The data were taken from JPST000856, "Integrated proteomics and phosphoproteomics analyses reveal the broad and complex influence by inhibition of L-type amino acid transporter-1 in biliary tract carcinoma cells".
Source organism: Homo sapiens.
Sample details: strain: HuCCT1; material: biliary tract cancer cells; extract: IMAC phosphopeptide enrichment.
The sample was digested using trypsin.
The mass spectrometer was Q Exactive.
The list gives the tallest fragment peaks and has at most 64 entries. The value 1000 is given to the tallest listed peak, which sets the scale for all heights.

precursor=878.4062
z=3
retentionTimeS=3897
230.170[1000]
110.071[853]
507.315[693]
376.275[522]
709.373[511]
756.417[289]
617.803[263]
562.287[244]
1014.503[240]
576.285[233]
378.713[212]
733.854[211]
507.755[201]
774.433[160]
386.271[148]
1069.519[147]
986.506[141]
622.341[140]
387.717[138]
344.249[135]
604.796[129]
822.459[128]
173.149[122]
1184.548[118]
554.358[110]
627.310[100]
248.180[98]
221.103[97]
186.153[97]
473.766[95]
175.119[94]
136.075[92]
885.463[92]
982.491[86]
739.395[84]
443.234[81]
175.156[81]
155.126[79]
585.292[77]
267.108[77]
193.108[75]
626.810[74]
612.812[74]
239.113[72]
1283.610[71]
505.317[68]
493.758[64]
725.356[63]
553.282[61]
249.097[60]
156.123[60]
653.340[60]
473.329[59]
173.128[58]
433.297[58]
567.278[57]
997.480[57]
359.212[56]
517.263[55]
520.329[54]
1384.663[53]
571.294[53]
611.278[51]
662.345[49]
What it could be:
- (tmt)-RVS(ph)SDEEHTVDSC(cam)ISDMK(tmt) (prob. 0.55)
- (tmt)-RVSS(ph)DEEHTVDSC(cam)ISDMK(tmt) (prob. 0.45)
The fragments leave the site open.
Identified fragments for the first candidate: 110.071: immonium H | 221.103: internal HT-H2O | 230.170: cleaved tag | 239.113: internal HT | 249.097: internal EH-H2O | 267.108: internal EH | 376.275: y1 | 378.713: b5-H3PO4²⁺ | 386.271: b1 | 443.234: b6-H3PO4²⁺ | 507.315: y2 | 507.755: b7-H3PO4²⁺ | 554.358: b3-H3PO4 | 576.285: b8-H3PO4²⁺ | 622.341: y3 | 626.810: b9-H3PO4²⁺ | 627.310: b9-H3PO4²⁺+i | 709.373: y4 | 733.854: b11-H3PO4²⁺ | 756.417: b5-H3PO4 | 822.459: y5 | 885.463: b6-H3PO4 | 982.491: y6 | 1014.503: b7-H3PO4 | 1069.519: y7 | 1184.548: y8 | 1283.610: y9 | 1384.663: y10